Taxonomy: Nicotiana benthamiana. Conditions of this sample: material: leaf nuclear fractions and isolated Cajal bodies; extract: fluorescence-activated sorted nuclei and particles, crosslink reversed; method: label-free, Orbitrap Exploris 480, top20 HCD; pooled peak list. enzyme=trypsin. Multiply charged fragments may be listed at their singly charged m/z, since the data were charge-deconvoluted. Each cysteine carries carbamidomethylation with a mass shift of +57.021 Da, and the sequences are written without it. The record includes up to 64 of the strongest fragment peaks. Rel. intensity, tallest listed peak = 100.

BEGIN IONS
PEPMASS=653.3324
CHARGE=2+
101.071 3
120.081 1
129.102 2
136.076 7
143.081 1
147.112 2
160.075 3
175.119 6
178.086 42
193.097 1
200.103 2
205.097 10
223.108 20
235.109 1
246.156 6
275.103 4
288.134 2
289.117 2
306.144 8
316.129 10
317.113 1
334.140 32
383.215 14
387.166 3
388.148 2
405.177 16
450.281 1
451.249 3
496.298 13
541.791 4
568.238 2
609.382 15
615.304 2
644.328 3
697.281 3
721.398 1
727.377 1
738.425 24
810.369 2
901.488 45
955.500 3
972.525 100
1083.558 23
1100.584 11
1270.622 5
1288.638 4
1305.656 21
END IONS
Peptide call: (ac)-YQAYELIHAR (prob. 0.75); something else (prob. 0.25)
Precursor neutral mass: 1304.650 Da
Annotation:
175.119 y1 +R
246.156 y2 +A
383.215 y3 +H
496.298 y4 +I
609.382 y5 +L
738.425 y6 +E
901.488 y7 +Y
451.249 y7++
972.525 y8 +A
1100.584 y9 +Q
334.140 b2 +(ac)-YQ
405.177 b3 +A
568.238 b4 +Y
697.281 b5 +E
810.369 b6 +L
721.398 y6-NH3
955.500 y8-NH3
1083.558 y9-NH3
541.791 y9-H2O++
316.129 b2-H2O
317.113 b2-NH3
387.166 b3-H2O
388.148 b3-NH3
178.086 a1
306.144 a2
644.328 parent-H2O++
1305.656 parent
200.103 QA internal
235.109 AY internal
101.071 Imm-Q
136.076 Imm-Y